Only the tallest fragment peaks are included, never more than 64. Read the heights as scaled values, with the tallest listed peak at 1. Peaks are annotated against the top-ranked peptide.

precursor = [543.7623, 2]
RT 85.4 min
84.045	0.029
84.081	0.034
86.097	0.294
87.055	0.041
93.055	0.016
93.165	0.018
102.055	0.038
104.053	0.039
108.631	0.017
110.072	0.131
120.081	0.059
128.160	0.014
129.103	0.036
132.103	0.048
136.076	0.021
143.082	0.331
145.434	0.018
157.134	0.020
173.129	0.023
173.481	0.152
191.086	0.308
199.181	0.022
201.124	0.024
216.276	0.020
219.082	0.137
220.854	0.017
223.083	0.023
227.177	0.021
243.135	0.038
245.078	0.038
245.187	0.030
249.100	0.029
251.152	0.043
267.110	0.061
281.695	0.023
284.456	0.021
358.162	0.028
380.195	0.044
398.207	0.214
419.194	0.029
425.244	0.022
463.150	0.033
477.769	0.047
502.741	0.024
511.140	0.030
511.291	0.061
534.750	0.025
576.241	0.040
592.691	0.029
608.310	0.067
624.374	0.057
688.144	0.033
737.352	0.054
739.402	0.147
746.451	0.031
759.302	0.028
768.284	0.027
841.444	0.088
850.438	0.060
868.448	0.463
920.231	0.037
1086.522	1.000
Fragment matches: y1 at 132.103, y2 at 245.187, y5 at 624.374, y6 at 739.402, y7 at 868.448, b2 at 219.082, b4 at 463.150, y2-H2O at 227.177, y7-H2O at 850.438, a2 at 191.086, prec at 1086.522, HLE internal at 380.195, immonium E-H2O at 84.045, immonium L/I at 86.097, immonium E at 102.055, immonium M at 104.053, immonium H at 110.072
Sequences that fit:
  SMEDHLEIL, probability 0.75
  SMEDLHEIL, probability 0.25
The peaks leave doubt about the order of one residue pair.

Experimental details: Species sampled: Homo sapiens. Experimental condition: run type: fraction series; strain: SK-N-MC expressing HLA-A*02:01; material: cells; health: Ewing sarcoma; treatment: untreated; extract: HLA class I peptides (bb7.2 immunoprecipitation); fraction: 9. The peptides were analyzed without enzymatic digestion. MS/MS acquired on Orbitrap Fusion.